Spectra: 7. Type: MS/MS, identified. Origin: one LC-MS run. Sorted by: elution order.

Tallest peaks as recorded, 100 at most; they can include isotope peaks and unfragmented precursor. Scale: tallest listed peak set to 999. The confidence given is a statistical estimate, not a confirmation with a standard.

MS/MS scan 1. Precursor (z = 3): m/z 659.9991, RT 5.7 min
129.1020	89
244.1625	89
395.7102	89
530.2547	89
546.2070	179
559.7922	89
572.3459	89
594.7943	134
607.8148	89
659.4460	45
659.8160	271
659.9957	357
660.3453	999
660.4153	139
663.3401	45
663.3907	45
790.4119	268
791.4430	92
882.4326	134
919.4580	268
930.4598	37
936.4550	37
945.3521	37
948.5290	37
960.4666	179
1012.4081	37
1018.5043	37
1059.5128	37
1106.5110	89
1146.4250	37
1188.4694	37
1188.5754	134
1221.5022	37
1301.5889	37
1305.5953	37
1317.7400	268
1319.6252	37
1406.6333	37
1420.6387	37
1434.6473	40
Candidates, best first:
1) SKVKTEGDDVEMSEAKPK 0.90
PTMs: none
Calculated mass: 1976.9725 Da
Matched intensity: 40%
Bond coverage: 8 of 17
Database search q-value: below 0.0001
Observed mass: 1976.975 Da
Fragment assignments: 129.1020 = y1-18; 244.1625 = y2; 395.7102 = y7^2; 572.3459 = y5; 594.7943 = b11^2; 659.9957 = precursor^3; 790.4119 = y7; 919.4580 = y8; 960.4666 = b9; 1018.5043 = y9; 1059.5128 = b10; 1188.5754 = b11; 1301.5889 = b12-18; 1305.5953 = y12; 1319.6252 = b12; 1406.6333 = b13; 1434.6473 = y13

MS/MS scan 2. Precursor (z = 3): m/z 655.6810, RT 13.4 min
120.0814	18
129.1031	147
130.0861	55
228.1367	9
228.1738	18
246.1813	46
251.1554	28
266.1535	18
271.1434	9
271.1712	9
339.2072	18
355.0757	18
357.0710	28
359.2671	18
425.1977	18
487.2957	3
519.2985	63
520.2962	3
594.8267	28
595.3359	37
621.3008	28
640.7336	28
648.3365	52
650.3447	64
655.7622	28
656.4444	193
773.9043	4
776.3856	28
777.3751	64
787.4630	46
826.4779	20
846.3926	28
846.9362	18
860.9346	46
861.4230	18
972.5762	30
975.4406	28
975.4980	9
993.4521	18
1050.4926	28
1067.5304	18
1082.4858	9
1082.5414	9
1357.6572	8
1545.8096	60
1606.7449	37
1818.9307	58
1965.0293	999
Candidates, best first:
1) SGFKVEESEGKSNVQLVK 0.99
PTMs: none
Calculated mass: 1964.0215 Da
Matched intensity: 73%
Bond coverage: 10 of 17
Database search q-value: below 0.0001
Observed mass: 1964.021 Da
Fragment assignments: 120.0814 = Imm-F; 129.1031 = y1-18; 130.0861 = y1-17; 246.1813 = y2; 359.2671 = y3; 519.2985 = b5; 594.8267 = y11^2; 648.3365 = b6; 650.3447 = y12-18^2; 777.3751 = b7; 787.4630 = y7; 846.3926 = b8-18; 972.5762 = y9; 975.4406 = b9-18; 993.4521 = b9; 1050.4926 = b10; 1545.8096 = y14; 1606.7449 = b15; 1818.9307 = b17; 1965.0293 = precursor

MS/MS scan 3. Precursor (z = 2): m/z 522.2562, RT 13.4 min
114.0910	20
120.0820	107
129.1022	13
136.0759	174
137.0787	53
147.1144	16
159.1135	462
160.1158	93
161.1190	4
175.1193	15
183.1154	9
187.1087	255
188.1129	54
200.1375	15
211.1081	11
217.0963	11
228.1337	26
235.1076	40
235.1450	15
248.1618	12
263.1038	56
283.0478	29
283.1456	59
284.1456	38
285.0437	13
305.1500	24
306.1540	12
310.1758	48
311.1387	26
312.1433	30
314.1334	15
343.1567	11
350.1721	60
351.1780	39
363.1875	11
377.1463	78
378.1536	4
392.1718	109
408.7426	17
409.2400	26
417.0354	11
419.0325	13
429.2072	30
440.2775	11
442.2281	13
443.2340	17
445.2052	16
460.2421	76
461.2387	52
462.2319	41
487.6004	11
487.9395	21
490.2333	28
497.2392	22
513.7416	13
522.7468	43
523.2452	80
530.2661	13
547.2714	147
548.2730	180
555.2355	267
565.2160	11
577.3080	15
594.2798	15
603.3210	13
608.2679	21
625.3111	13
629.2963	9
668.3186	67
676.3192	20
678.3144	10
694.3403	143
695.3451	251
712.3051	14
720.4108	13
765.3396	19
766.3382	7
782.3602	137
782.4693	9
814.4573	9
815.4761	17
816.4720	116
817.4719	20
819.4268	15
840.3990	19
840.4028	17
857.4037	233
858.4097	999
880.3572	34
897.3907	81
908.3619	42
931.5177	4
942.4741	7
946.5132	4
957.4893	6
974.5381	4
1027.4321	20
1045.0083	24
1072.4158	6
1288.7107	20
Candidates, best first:
1) SVYFSPTDK 0.99
PTMs: none
Calculated mass: 1042.4971 Da
Matched intensity: 38%
Bond coverage: 7 of 8
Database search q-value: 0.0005
Observed mass: 1042.498 Da
Fragment assignments: 120.0820 = Imm-F; 129.1022 = y1-18; 136.0759 = Imm-Y; 147.1144 = y1; 159.1135 = a2; 160.1158 = a2 iso1; 161.1190 = a2 iso2; 187.1087 = b2; 188.1129 = b2 iso1; 314.1334 = int PTD; 350.1721 = b3; 363.1875 = y3; 429.2072 = y7^2; 442.2281 = y4-18; 460.2421 = y4; 497.2392 = b4; 513.7416 = precursor-17^2; 547.2714 = y5; 676.3192 = y6-18; 694.3403 = y6; 782.3602 = b7; 857.4037 = y7; 897.3907 = b8

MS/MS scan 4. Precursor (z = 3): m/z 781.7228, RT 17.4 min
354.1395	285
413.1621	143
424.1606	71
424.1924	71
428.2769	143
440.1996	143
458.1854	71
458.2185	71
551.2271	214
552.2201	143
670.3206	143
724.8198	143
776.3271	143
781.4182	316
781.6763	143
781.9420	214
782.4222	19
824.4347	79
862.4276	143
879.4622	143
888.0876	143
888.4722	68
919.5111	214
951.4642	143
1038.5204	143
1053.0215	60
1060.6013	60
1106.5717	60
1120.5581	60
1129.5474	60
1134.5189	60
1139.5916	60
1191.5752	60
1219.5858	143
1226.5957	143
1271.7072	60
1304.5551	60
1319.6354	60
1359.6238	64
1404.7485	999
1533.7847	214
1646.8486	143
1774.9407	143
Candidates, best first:
1) (pyro)-QQNSQQLEPPSASFVPGHRPR 0.90
PTMs: cyclisation to pyroglutamate on the N-terminus
Calculated mass: 2342.1516 Da
Matched intensity: 39%
Bond coverage: 6 of 20
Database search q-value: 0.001
Observed mass: 2342.147 Da
Fragment assignments: 354.1395 = b3; 428.2769 = y3; 551.2271 = b5-18; 879.4622 = y16-17^2; 1106.5717 = y10-17; 1404.7485 = y13; 1533.7847 = y14; 1646.8486 = y15; 1774.9407 = y16

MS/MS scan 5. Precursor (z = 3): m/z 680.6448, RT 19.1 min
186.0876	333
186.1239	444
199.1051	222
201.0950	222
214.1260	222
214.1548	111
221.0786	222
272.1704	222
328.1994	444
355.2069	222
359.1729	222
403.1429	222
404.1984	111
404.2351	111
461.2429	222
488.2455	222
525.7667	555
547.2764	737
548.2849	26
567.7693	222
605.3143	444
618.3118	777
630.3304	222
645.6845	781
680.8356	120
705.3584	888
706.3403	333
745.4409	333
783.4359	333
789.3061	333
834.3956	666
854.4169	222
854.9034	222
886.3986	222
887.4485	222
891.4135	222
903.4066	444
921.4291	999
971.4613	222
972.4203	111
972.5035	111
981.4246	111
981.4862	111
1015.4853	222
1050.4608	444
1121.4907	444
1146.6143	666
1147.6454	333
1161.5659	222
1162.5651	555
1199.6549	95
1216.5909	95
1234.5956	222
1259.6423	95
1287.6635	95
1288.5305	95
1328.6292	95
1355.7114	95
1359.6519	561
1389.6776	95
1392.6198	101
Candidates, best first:
1) ANAFSDEAIAESESASSTPR 0.99
PTMs: none
Calculated mass: 2038.9080 Da
Matched intensity: 39%
Bond coverage: 11 of 19
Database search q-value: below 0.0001
Observed mass: 2038.913 Da
Fragment assignments: 186.0876 = b2; 272.1704 = y2; 355.2069 = y3-18; 403.1429 = int SDEA; 404.1984 = b4; 547.2764 = y5; 548.2849 = y5 iso1; 618.3118 = y6; 705.3584 = y7; 789.3061 = b8-17; 834.3956 = y8; 903.4066 = y9-18; 921.4291 = y9; 1050.4608 = y10; 1121.4907 = y11; 1216.5909 = y12-18; 1234.5956 = y12

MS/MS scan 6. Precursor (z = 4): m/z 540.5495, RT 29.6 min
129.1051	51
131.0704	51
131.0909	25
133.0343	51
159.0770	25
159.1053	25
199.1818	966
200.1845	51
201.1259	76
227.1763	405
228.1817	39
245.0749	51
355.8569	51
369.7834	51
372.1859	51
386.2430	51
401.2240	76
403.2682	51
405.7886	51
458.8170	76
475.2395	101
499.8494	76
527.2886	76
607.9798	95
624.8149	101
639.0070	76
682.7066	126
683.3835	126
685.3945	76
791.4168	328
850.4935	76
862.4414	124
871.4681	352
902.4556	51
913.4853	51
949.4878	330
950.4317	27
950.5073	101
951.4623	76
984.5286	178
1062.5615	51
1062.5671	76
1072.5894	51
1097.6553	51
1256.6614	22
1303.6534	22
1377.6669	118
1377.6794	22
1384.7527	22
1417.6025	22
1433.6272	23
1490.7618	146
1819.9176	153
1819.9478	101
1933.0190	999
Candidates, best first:
1) LLLSNKIEDAISAC(cam)LDQKK 0.99
PTMs: carbamidomethylation on C14
Calculated mass: 2158.1668 Da
Matched intensity: 63%
Bond coverage: 11 of 18
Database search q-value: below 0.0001
Observed mass: 2158.169 Da
Fragment assignments: 159.0770 = int SA; 199.1818 = a2; 200.1845 = a2 iso1; 201.1259 = int LS; 227.1763 = b2; 228.1817 = b2 iso1; 386.2430 = y3-17; 403.2682 = y3; 475.2395 = y8^2; 624.8149 = y11^2; 682.7066 = y18^3; 791.4168 = y6; 862.4414 = y7; 949.4878 = y8; 1062.5615 = y9; 1377.6669 = y12; 1490.7618 = y13; 1819.9176 = y16; 1933.0190 = y17

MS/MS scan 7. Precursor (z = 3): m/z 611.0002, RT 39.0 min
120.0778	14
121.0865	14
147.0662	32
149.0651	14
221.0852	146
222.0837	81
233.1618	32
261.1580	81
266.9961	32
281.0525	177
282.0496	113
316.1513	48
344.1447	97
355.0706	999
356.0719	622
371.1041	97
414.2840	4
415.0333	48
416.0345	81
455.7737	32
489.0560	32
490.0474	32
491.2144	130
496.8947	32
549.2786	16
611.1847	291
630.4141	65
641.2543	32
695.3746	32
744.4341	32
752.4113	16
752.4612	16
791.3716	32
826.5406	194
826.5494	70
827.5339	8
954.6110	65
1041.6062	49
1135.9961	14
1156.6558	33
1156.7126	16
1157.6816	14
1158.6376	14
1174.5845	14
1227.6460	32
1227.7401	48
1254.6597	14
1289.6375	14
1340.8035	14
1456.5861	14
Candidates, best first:
1) (ac)-SDVFLADSGAPVVLLSAK 0.90
PTMs: acetylation on the N-terminus
Calculated mass: 1829.9775 Da
Matched intensity: 16%
Bond coverage: 6 of 17
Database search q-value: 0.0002
Observed mass: 1829.979 Da
Fragment assignments: 316.1513 = a3; 344.1447 = b3; 491.2144 = b4; 630.4141 = y6; 744.4341 = y15^2; 826.5406 = y8; 954.6110 = y10; 1156.6558 = y12; 1340.8035 = y14

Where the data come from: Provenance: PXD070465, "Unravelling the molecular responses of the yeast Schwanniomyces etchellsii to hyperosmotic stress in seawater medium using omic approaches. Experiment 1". Schwanniomyces etchellsii was grown in freshwater-based (YPD) or seawater-based (SW-YPD) medium and sampled at different growth stages. Proteomes were compared to find molecular features behind its halotolerance. Conditions of this sample: organism: Schwanniomyces etchellsii; strain: CECT 11406; material: yeast cells. Enzyme used for proteolysis: trypsin. Acquisition instrument: TripleTOF 6600+.